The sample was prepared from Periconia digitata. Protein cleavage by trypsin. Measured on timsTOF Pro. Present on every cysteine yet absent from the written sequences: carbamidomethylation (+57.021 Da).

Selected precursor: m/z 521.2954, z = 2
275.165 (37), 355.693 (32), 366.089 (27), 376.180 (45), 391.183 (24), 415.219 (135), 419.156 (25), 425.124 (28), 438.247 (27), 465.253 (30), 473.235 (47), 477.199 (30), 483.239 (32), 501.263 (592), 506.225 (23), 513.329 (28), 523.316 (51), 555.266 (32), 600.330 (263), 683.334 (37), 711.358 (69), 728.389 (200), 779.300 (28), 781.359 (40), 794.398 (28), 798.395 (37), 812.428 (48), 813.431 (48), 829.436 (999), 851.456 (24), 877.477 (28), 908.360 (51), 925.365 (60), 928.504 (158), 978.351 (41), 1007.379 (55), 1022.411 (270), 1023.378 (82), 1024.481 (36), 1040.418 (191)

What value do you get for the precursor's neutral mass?
With 1.00728 as the proton mass, (m/z − 1.00728) × 2 = 1040.576 Da.

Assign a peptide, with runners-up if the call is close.
1) LVTQVPEQK [99%]

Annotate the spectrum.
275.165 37 ?
355.693 32 y6-H2O²⁺
366.089 27 ?
376.180 45 ?
391.183 24 ?
415.219 135 y7²⁺
419.156 25 ?
425.124 28 ?
438.247 27 ?
465.253 30 ?
473.235 47 ?
477.199 30 ?
483.239 32 ?
501.263 592 y4
506.225 23 ?
513.329 28 ?
523.316 51 b5-H2O
555.266 32 ?
600.330 263 y5
683.334 37 ?
711.358 69 y6-NH3
728.389 200 y6
779.300 28 ?
781.359 40 ?
794.398 28 ?
798.395 37 ?
812.428 48 ?
813.431 48 ?
829.436 999 y7
851.456 24 ?
877.477 28 b8-H2O
908.360 51 ?
925.365 60 ?
928.504 158 y8
978.351 41 ?
1007.379 55 ?
1022.411 270 ?
1023.378 82 ?
1024.481 36 ?
1040.418 191 ?

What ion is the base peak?
Ion: y7. m/z: 829.436. Corresponds to the last 7 residues (TQVPEQK), charge 1+.

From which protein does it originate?
Hydroxyphenylpyruvate reductase (PDIGIT_LOCUS14311, A0A9W4XUH6), residues 324 to 332.

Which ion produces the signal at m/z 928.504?
m/z 928.504 corresponds to y8, i.e. the last 8 residues (VTQVPEQK), charge 1+.